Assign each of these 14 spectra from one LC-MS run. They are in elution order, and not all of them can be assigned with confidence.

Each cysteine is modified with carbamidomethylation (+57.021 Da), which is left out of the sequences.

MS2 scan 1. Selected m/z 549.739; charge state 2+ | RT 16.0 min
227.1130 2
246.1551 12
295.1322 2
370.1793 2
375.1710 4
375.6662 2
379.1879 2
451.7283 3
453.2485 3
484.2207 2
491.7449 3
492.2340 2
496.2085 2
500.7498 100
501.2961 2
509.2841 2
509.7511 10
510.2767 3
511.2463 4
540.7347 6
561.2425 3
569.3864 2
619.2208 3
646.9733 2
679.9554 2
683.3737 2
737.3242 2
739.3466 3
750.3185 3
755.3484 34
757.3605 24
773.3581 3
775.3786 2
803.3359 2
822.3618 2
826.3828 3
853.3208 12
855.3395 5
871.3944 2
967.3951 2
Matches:
1) SRPVS[Phospho]MDAR - 95%
Fragment assignments: {"227.1130": "b2-17", "246.1551": "y2", "295.1322": "b5-18^2", "379.1879": "y7-98^2", "500.7498": "precursor-98^2", "509.2841": "b5-98", "540.7347": "precursor-18^2", "561.2425": "y5-98", "755.3484": "b7-98", "757.3605": "y7-98", "826.3828": "b8-98", "853.3208": "b7", "855.3395": "y7"}

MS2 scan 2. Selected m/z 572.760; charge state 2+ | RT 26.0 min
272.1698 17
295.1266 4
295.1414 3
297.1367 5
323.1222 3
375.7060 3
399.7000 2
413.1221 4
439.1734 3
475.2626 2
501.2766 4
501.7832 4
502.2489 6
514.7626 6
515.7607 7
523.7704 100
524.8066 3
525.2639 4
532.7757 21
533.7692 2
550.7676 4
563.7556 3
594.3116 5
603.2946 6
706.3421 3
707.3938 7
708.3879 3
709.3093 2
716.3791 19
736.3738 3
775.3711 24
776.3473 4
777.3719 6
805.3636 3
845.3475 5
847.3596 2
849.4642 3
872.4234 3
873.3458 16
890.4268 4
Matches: unknown

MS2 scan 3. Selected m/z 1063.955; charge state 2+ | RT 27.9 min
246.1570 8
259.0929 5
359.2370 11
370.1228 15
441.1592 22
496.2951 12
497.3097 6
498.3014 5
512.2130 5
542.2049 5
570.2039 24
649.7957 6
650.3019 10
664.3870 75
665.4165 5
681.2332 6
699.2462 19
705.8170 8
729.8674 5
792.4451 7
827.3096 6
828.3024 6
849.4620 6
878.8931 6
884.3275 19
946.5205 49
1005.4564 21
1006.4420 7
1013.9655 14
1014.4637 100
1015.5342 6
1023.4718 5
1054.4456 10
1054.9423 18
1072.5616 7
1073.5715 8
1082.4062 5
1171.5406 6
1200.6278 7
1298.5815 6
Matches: no reliable match

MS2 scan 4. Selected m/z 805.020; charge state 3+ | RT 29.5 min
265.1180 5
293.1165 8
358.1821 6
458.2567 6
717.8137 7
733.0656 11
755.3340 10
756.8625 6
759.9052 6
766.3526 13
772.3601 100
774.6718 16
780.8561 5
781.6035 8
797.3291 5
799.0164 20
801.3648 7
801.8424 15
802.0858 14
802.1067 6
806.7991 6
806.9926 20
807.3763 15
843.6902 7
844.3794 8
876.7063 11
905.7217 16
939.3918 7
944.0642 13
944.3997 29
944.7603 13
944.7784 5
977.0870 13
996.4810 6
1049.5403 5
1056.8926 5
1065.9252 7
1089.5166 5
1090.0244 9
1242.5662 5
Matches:
1) HT[Phospho]QTVRTYS[Phospho]EKVEEYNLR - 15%
2) HT[Phospho]QTVRTYSEKVEEY[Phospho]NLR - 5%
3) HTQT[Phospho]VRTYS[Phospho]EKVEEYNLR - 5%
The peaks do not settle the modification site.
Fragment assignments (top candidate): {"755.3340": "y11^2", "756.8625": "y12-98^2", "772.3601": "precursor-98^3", "799.0164": "precursor-18^3", "1089.5166": "y17-98^2", "1090.0244": "y17-98^2 M+1"}

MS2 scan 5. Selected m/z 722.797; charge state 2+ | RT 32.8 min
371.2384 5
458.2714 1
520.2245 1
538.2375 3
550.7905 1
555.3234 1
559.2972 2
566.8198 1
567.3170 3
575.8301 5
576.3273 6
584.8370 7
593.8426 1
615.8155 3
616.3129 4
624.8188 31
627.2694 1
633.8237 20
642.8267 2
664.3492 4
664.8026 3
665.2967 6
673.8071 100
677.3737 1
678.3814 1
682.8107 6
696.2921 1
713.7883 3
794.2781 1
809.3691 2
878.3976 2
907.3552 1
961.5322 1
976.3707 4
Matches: no reliable match

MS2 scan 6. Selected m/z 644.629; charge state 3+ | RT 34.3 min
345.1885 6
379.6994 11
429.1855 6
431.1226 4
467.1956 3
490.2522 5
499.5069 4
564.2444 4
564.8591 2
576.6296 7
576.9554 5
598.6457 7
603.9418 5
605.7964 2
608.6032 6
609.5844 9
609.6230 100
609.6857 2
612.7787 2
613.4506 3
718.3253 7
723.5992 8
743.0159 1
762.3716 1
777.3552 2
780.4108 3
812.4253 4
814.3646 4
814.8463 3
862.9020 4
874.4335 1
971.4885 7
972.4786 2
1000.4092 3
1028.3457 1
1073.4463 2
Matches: no peptide assigned

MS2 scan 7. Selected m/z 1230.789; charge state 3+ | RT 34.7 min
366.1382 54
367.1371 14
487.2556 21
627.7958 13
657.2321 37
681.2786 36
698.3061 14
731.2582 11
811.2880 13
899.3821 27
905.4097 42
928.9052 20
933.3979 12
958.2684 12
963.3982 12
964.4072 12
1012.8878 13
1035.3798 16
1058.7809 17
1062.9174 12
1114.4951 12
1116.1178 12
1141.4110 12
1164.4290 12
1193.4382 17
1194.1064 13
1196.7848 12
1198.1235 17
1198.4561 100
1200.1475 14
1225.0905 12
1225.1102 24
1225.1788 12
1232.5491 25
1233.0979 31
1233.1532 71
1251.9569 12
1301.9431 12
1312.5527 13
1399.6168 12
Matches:
1) DDEAHLQEDQGEEECFHDCSAS[Phospho]FEEEPGADK - 45%
2) DDEAHLQEDQGEEECFHDCS[Phospho]ASFEEEPGADK - 5%
The peaks do not settle the modification site.
Fragment assignments (top candidate): {"487.2556": "y5", "681.2786": "b6", "811.2880": "y14^2", "1035.3798": "b17^2", "1164.4290": "b10-17", "1198.1235": "precursor-98^3", "1225.1102": "precursor-17^3", "1251.9569": "b21^2"}

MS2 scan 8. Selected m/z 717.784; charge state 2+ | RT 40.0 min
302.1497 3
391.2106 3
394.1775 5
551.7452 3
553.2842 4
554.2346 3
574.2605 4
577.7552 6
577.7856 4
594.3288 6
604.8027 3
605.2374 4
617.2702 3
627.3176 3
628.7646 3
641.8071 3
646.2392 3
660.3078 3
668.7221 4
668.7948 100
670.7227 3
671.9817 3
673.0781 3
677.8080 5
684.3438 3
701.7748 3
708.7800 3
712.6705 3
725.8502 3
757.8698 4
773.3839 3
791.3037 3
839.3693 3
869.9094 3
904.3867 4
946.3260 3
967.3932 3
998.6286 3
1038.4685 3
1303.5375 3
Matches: no confident match

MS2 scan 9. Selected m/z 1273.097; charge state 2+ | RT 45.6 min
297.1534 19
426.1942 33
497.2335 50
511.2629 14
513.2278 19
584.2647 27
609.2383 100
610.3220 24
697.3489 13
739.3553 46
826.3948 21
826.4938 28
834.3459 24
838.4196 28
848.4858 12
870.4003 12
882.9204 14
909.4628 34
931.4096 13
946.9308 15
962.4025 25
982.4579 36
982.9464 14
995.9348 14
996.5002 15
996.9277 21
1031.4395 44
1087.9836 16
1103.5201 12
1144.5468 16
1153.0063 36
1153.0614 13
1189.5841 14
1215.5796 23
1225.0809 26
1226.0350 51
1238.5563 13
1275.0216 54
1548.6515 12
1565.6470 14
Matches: unknown

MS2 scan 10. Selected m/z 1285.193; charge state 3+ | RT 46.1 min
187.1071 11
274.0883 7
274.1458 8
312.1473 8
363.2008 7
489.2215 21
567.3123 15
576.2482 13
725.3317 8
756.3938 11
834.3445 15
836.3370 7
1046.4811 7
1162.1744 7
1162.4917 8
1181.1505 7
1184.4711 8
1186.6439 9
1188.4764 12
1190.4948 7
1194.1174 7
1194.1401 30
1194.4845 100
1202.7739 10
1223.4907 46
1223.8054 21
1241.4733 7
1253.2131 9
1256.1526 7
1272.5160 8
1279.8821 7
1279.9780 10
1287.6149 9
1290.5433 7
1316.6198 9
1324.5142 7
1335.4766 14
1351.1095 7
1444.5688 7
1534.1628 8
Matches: none found

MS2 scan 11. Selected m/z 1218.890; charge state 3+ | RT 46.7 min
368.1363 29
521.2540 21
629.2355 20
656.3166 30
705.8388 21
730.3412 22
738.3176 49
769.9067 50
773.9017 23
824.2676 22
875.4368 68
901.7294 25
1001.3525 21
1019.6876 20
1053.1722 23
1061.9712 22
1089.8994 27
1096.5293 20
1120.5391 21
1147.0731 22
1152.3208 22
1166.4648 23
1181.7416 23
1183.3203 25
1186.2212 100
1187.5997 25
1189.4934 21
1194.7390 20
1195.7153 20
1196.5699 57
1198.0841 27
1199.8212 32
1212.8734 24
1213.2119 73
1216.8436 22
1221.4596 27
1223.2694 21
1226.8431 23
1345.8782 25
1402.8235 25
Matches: no reliable match

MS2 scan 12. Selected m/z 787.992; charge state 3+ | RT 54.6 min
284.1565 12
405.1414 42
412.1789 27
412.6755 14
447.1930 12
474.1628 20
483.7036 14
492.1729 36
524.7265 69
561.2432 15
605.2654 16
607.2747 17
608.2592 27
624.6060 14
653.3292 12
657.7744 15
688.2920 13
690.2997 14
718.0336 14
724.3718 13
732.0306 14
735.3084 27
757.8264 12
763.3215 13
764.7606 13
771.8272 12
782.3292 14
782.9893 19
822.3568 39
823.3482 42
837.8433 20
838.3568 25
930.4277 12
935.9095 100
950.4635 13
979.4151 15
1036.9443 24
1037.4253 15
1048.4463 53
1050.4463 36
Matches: unknown

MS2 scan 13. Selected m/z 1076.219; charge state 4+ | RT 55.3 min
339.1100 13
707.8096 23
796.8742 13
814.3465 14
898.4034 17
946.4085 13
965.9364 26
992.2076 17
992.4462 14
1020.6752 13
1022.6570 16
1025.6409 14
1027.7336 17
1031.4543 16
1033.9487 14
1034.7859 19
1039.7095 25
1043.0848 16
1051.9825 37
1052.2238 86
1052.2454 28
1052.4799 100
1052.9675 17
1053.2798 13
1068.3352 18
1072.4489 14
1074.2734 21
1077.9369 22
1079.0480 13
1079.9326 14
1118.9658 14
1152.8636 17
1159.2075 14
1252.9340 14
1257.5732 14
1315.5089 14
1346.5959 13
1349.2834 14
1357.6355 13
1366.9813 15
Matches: no confident match

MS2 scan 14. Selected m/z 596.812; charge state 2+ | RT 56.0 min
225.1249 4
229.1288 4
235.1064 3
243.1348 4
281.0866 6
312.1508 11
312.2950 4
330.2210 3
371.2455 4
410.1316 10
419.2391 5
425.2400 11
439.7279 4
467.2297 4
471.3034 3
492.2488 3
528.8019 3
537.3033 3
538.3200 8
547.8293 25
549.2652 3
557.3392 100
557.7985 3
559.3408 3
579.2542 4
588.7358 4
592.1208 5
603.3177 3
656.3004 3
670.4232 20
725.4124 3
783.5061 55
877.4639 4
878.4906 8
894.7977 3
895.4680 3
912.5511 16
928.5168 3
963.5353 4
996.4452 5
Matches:
1) S[Phospho]LELIPLTAR - 80%
Fragment assignments: {"225.1249": "LE-18 internal", "229.1288": "y2-17", "243.1348": "LE internal", "281.0866": "b2", "312.1508": "b3-98", "410.1316": "b3", "425.2400": "b4-98", "538.3200": "b5-98", "547.8293": "precursor-98^2", "557.3392": "y5", "670.4232": "y6", "783.5061": "y7", "912.5511": "y8"}

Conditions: The sample originates from Homo sapiens. Digested with trypsin. The instrument was autoflex.